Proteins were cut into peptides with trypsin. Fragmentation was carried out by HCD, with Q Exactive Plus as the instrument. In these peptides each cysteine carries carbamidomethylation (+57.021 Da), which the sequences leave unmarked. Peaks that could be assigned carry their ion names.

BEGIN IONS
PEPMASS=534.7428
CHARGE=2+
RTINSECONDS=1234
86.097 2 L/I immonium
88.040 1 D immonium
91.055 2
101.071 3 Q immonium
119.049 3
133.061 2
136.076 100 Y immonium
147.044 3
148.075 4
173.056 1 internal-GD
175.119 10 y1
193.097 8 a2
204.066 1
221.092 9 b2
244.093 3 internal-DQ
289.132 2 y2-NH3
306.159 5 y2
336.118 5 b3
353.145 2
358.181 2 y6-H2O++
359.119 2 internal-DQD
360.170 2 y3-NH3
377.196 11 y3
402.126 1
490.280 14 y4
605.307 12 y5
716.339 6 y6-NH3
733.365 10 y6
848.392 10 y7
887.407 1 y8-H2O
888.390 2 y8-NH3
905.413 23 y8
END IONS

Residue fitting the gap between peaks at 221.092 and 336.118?
Observed 115.026, residue mass 115.027, matched to aspartate (D).

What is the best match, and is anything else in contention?
YGDQDLAMR
Reliability: 0.99

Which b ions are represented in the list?
b2 and b3.

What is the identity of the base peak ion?
m/z 136.076 is identified as Y immonium, representing the immonium ion of tyrosine.